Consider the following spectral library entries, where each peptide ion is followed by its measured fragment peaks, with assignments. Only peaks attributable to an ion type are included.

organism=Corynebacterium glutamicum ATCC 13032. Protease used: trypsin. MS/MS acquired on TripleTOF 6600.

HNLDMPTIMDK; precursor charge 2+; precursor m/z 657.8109
104.056 283 M immonium
110.072 999 H immonium
129.105 323 y1-H2O
130.088 360 y1-NH3
147.111 211 y1
252.109 430 b2
262.144 215 y2
330.150 139 internal-MPT
347.188 108 b3-H2O
365.197 108 b3
480.226 395 b4
611.258 179 b5
704.376 179 y6
791.373 215 b7-H2O
Match confidence: very strong

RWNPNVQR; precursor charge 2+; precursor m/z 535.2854
112.088 226 R-NH3 immonium
159.093 256 W immonium
175.118 980 y1
286.150 189 y2-NH3
326.156 354 b2-NH3
440.206 379 b3-NH3
457.236 999 b3
596.307 159 y5-NH3
613.347 831 y5
651.298 342 b5-NH3
727.397 446 y6
739.402 538 a6
767.380 324 b6
896.437 128 y7-NH3
913.468 250 y7
Match confidence: very strong

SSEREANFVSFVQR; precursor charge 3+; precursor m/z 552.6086
112.085 198 R-NH3 immonium
120.082 726 F immonium
175.122 557 y1
286.155 198 y2-NH3
460.209 198 b4
498.773 231 y8++
549.309 141 y4
636.351 999 y5
732.379 108 y12-H2O++
757.310 165 b7-NH3
774.334 868 b7
893.404 529 a8
921.395 174 b8
Match confidence: very strong

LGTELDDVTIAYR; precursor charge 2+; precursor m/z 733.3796
175.120 378 y1
392.191 243 y3-NH3
409.215 275 y3
431.178 126 internal-DDVT
522.312 148 y4
623.352 479 y5
722.414 999 y6
837.460 605 y7
944.463 50 b9
952.480 882 y8
1039.549 50 b10-H2O
1065.558 781 y9
1177.571 98 y10-NH3
1194.604 76 y10
Match confidence: very strong